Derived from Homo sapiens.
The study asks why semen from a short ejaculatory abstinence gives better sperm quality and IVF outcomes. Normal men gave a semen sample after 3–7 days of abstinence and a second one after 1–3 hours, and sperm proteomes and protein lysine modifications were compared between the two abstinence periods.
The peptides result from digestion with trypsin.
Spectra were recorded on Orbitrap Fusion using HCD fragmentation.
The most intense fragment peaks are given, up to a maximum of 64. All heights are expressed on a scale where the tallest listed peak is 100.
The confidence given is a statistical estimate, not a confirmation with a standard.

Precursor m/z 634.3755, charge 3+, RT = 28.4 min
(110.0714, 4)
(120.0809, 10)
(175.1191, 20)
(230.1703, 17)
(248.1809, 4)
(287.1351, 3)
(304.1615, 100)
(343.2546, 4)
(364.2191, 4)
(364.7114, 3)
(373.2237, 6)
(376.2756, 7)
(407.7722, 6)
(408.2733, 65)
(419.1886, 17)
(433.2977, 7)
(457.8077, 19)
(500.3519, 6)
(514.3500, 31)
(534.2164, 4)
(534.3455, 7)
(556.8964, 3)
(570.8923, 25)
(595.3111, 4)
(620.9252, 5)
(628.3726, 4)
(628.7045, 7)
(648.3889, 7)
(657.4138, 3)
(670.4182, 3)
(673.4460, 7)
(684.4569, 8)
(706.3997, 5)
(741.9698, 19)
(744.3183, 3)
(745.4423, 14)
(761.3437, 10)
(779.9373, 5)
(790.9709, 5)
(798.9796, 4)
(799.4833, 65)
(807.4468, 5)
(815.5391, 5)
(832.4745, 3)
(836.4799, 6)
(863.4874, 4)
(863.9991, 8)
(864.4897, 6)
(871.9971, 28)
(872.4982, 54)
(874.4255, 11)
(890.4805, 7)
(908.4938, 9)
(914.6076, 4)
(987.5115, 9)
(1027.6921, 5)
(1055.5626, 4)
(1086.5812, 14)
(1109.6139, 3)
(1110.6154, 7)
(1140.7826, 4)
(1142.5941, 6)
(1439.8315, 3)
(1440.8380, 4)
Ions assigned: 304.1615 (y2) | 408.2733 (b3(2+)) | 799.4833 (b10(2+)) | 514.3500 (b5(2+)) | 570.8923 (b6(2+)) | 175.1191 (y1) | 457.8077 (b4(2+)) | 741.9698 (b9(2+)) | 419.1886 (y3) | 230.1703 (whole tag) | 1086.5812 (y9) | 874.4255 (y7) | 761.3437 (y6) | 987.5115 (y8) | 863.9991 (b11(2+)) | 684.4569 (b8(2+)) | 628.7045 (prec-NH3(3+)) | 1027.6921 (b5) | 779.9373 (y11(2+)) | 790.9709 (b10-NH3(2+)) | 815.5391 (b3) | 343.2546 (b1) | 534.2164 (y4) | 1140.7826 (b6) | 628.3726 (prec-H2O(3+)) | 914.6076 (b4) | 287.1351 (y2-NH3) | 744.3183 (y6-NH3)
Top hit: (tmt)-LK(tmt)DVLLQVDDER - 0.99
Modifications: a TMT 6/10/11-plex tag on the N-terminus and a TMT 6/10/11-plex tag on K2
Molecular formula: C78[13C]8H147N19[15N]2O26
Theoretical neutral mass: 1900.1035 Da
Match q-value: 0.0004
Protein: Myosin-9 (MYH9, P35579)